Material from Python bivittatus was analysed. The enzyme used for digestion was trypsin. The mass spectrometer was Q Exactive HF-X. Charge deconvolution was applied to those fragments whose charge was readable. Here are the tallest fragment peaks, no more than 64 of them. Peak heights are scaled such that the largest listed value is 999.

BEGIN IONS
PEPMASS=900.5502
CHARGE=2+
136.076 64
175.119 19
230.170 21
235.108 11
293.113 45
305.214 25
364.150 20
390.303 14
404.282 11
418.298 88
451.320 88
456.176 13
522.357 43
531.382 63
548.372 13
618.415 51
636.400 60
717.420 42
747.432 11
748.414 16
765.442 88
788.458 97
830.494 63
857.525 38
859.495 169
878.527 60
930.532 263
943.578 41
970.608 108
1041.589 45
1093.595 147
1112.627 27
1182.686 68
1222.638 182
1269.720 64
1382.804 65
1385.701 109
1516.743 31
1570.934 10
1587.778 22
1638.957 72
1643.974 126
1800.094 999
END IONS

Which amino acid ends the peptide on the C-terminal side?
It is arginine (R).

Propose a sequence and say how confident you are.
[TMTpro]-LISPDLPPLIVYR, firm

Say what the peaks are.
1800.094 precursor
970.608 y8
418.298 b1
1182.686 y10
1382.804 y12
136.076 imm(Y)
1269.720 y11
830.494 b5
531.382 b2
618.415 b3
943.578 b6
857.525 y7
305.214 tag ion
175.119 y1
390.303 a1

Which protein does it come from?
Biogenesis of lysosome-related organelles complex 1 subunit 3 (BLOC1S3, A0A9F2NGP5), residues 66 to 78.

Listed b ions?
b1, b2, b3, b5 and b6.